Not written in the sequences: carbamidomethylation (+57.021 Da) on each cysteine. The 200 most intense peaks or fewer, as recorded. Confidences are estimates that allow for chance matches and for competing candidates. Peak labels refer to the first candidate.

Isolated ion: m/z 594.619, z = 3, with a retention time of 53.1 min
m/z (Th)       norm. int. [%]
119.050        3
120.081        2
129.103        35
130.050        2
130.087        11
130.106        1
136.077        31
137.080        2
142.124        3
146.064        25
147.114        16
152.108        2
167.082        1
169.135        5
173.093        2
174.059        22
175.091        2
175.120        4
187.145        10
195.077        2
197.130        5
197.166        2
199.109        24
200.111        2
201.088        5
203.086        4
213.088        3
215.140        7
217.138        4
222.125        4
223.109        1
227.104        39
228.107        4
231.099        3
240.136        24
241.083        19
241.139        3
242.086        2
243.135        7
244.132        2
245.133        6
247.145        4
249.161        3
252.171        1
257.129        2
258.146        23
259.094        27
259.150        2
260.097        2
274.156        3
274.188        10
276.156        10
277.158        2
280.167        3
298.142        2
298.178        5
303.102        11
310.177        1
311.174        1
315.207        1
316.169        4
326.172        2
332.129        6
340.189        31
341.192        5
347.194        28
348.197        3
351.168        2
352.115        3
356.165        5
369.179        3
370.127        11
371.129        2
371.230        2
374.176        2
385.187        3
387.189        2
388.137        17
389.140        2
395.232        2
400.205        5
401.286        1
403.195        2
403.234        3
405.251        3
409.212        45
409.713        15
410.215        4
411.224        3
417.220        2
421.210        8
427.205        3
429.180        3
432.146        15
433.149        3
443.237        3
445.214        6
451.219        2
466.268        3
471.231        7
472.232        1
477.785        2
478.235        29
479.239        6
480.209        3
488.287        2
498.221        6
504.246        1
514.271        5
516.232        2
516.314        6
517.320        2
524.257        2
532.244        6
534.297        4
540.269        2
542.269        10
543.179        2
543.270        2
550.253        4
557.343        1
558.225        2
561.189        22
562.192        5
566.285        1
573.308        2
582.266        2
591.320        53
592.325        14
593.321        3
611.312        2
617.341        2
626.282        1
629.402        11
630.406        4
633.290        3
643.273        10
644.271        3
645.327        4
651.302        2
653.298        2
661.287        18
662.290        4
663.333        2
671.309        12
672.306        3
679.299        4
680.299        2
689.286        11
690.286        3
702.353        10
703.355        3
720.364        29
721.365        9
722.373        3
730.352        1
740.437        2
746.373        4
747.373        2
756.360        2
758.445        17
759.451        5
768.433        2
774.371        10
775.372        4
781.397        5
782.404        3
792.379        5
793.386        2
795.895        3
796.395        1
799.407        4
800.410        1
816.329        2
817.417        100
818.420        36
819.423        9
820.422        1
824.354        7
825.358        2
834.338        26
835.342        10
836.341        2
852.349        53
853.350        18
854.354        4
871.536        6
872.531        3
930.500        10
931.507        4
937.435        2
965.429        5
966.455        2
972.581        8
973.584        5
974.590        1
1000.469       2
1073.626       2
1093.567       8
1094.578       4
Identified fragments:
m/z 147.114: y1
m/z 276.156: y2
m/z 347.194: y3
m/z 478.235: y4
m/z 591.320: y5
m/z 720.364: y6
m/z 817.417: y7
m/z 409.212: y7²⁺
m/z 930.500: y8
m/z 1093.567: y9
m/z 174.059: b1
m/z 303.102: b2
m/z 432.146: b3
m/z 561.189: b4
m/z 689.286: b5
m/z 852.349: b6
m/z 965.429: b7
m/z 129.103: y1-H2O
m/z 130.087: y1-NH3
m/z 258.146: y2-H2O
m/z 573.308: y5-H2O
m/z 702.353: y6-H2O
m/z 799.407: y7-H2O
m/z 400.205: y7-H2O²⁺
m/z 795.895: y13-H2O²⁺
m/z 543.179: b4-H2O
m/z 834.338: b6-H2O
m/z 146.064: a1
m/z 661.287: a5
m/z 824.354: a6
m/z 937.435: a7
m/z 173.093: int. AE-CO
m/z 175.091: int. MA-CO
m/z 199.109: int. PE-CO
m/z 201.088: int. AE
m/z 203.086: int. MA
m/z 215.140: int. EL-CO
m/z 217.138: int. LM-CO
m/z 227.104: int. PE
m/z 231.099: int. EE-CO
m/z 241.083: int. EE-H2O
m/z 243.135: int. EL
m/z 245.133: int. LM
m/z 249.161: int. YL-CO
m/z 259.094: int. EE
m/z 277.158: int. YL
m/z 316.169: int. LMA
m/z 332.129: int. MAE
m/z 340.189: int. LPE
m/z 356.165: int. ELM-H2O
m/z 369.179: int. EEK-H2O
m/z 370.127: int. EEE-H2O
m/z 374.176: int. ELM
m/z 387.189: int. EEK
m/z 388.137: int. EEE
m/z 405.251: int. KYL
m/z 421.210: int. EKY
m/z 445.214: int. ELMA
m/z 471.231: int. PELM
m/z 516.232: int. EEEK
m/z 534.297: int. EKYL
m/z 542.269: int. PELMA
m/z 550.253: int. EEKY
m/z 671.309: int. PELMAE
m/z 136.077: imm(Y)
m/z 130.106: y1-H2O 13C
m/z 137.080: imm(Y) 13C
m/z 200.111: int. PE-CO 13C
m/z 228.107: int. PE 13C
m/z 242.086: int. EE-H2O 13C
m/z 259.150: y2-H2O 13C
m/z 260.097: int. EE 13C
m/z 341.192: int. LPE 13C
m/z 348.197: y3 13C
m/z 371.129: int. EEE-H2O 13C
m/z 389.140: int. EEE 13C
m/z 409.713: y7²⁺ 13C
m/z 410.215: y7²⁺ 13C2
m/z 433.149: b3 13C
m/z 472.232: int. PELM 13C
m/z 479.239: y4 13C
m/z 543.270: int. PELMA 13C
m/z 562.192: b4 13C
m/z 592.325: y5 13C
m/z 662.290: a5 13C
m/z 690.286: b5 13C
m/z 703.355: y6-H2O 13C
m/z 721.365: y6 13C
m/z 722.373: y6 13C2
m/z 796.395: y13-H2O²⁺ 13C
m/z 800.410: y7-H2O 13C
m/z 818.420: y7 13C
m/z 819.423: y7 13C2
m/z 820.422: y7 13C3
m/z 825.358: a6 13C
m/z 835.342: b6-H2O 13C
m/z 836.341: b6-H2O 13C2
m/z 853.350: b6 13C
m/z 854.354: b6 13C2
m/z 931.507: y8 13C
m/z 1094.578: y9 13C
Putative peptide: (+42.01)-MEEEKYLPELMAEK [0.99]
Mods: acetylation on the N-terminus
Formula: C78H124N16O27S2
Backbone bonds with an ion: 13 of 13
Source protein: KH domain-containing, RNA-binding, signal transduction-associated protein 2 (KHDRBS2, Q5VWX1)
Protein positions: 1-14
Measured neutral mass: 1780.835 Da
Order not shown by the fragments: none

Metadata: The sample material stems from Homo sapiens. The protease used was trypsin. Peptide fragmentation: HCD.